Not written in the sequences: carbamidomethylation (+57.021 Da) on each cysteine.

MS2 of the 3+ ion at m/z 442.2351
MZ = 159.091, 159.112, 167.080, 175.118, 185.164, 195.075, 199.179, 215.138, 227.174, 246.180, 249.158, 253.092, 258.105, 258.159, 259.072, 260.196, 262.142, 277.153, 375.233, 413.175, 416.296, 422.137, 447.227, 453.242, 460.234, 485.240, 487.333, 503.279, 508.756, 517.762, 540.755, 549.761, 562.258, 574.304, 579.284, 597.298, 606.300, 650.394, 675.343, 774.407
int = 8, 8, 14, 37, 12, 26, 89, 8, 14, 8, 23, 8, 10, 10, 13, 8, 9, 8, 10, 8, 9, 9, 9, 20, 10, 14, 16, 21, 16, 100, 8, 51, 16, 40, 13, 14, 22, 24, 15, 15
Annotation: no ion series assigned
Possible identities: no confident match
Neutral mass: 1323.683 Da

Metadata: Proteins were proteolysed with trypsin. Measured on Q Exactive.